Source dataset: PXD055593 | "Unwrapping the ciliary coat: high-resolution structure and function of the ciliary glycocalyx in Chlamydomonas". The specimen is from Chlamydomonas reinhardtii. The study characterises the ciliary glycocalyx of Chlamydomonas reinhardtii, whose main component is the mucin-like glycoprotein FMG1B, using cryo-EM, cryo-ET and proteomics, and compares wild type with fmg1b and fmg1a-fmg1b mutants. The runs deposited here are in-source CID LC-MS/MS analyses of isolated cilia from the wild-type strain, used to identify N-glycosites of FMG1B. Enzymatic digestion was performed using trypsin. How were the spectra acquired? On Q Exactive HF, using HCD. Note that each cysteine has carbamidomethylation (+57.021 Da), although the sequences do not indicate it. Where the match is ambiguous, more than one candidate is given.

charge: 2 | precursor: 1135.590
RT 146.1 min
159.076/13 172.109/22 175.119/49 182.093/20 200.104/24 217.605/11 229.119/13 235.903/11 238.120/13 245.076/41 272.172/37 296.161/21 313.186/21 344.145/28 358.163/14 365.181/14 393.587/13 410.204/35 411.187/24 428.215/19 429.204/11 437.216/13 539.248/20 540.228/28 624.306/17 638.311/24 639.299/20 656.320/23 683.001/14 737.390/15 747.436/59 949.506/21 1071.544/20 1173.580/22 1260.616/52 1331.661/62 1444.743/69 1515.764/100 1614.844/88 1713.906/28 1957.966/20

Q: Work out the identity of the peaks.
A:
175.12	y1
747.44	y7
949.51	y9
1173.58	y11
1260.62	y12
1331.66	y13
1444.74	y14
1515.76	y15
1614.84	y16
1713.91	y17
1957.97	y19
1071.54	y21(2+)
200.10	b2
313.19	b3
428.22	b4
656.32	b6
182.09	b2-H2O
296.16	b3-NH3
410.20	b4-H2O
411.19	b4-NH3
539.25	b5-H2O
540.23	b5-NH3
638.31	b6-H2O
639.30	b6-NH3
737.39	b7-H2O
172.11	a2
159.08	internal AS
229.12	internal LD
245.08	internal DE
344.15	internal DEV
358.16	internal LDE

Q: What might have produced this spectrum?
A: QALDEVVALASSHSDATLSSLR
Conf.: 99%

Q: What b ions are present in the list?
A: b2, b3, b4 and b6.

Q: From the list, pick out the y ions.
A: y1, y7, y9, y11, y12, y13, y14, y15, y16, y17, y19 and y21.

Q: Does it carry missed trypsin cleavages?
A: None present.